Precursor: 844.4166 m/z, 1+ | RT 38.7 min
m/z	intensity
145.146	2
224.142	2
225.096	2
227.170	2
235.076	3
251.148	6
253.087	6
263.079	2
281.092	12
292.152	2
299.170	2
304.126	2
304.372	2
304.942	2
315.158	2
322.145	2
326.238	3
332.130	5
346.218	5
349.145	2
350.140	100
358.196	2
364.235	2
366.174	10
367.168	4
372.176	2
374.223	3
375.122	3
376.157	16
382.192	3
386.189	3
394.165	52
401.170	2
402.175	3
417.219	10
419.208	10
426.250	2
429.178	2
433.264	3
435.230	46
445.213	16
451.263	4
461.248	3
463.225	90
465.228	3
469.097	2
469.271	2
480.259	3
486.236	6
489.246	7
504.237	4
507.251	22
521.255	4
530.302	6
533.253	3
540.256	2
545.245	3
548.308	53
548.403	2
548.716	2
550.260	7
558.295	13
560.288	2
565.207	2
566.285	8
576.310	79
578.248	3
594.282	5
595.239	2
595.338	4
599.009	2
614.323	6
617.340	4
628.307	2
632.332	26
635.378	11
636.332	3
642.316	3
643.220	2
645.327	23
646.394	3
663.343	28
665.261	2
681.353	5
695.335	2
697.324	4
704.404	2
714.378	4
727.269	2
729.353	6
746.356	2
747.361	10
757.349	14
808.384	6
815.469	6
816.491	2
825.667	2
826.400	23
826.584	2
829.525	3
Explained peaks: 382.192 -> y3, 632.332 -> y5, 747.361 -> y6, 350.140 -> b3, 463.225 -> b4, 576.310 -> b5, 663.343 -> b6, 614.323 -> y5-H2O, 729.353 -> y6-H2O, 445.213 -> b4-H2O, 558.295 -> b5-H2O, 645.327 -> b6-H2O, 322.145 -> a3, 435.230 -> a4, 548.308 -> a5, 826.400 -> parent-H2O, 225.096 -> internal DH-CO, 227.170 -> internal LL, 251.148 -> internal HL, 253.087 -> internal DH, 364.235 -> internal HLL, 366.174 -> internal DHL, 451.263 -> internal HLLS
ID: PDHLLSY - good
Elemental formula: C39H57N9O12; Theoretical neutral mass: 843.4127 Da; Precursor error: -4.0 ppm; Intensity explained: 61%; Bonds covered: 6 of 6; Measured neutral mass: 843.409 Da; Order taken from the database: none

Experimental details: This one is from Homo sapiens. Pleural effusion cells lysed; HLA class I complexes immunoprecipitated with W6/32 on Protein A resin, eluted with 10% acetic acid, filtered through a 5 kDa cutoff; Evosep One Whisper 20 SPD, timsTOF Pro 2 DDA with iRT peptides. The sample: material: pleural effusion cells; clinical group: epithelioid malignant pleural mesothelioma; extract: HLA class I peptides (W6/32 immunoprecipitation). Protease: none. The spectra were recorded on Bruker Daltonics timsTOF series.